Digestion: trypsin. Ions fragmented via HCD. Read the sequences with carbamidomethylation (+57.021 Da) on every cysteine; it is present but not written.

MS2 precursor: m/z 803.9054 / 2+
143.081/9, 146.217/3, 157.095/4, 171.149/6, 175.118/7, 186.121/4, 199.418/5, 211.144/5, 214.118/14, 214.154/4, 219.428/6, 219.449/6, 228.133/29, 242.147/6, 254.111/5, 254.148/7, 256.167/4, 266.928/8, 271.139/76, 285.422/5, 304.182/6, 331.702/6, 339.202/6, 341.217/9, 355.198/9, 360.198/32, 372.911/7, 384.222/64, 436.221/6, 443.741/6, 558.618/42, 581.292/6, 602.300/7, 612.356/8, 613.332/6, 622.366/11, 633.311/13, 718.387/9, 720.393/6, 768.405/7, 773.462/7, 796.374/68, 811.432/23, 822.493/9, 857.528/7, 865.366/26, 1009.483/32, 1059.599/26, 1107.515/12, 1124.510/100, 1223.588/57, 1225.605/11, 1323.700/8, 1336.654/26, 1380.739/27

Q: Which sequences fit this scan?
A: [+43.0058]-VQLVDNVYCIGQR - very high

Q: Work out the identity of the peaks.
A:
b1	143.081
y1	175.118
NV internal	214.118
QL-CO internal	214.154
QL internal	242.147
b2-NH3	254.111
b2	271.139
QLV internal	341.217
y3	360.198
b3	384.222
b5-NH3	581.292
y5	633.311
y6	796.374
b7	811.432
y8	1009.483
y9	1124.510
y10	1223.588
y11	1336.654

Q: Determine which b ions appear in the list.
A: b1, b2, b3 and b7.

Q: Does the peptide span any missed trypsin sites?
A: None.

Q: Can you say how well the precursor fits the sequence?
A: Error in ppm: +1.8 (calculated m/z 803.9039).

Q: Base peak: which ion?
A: The ion observed at m/z 1124.510 is y9. It represents the last 9 residues (DNVYCIGQR), charge 1+.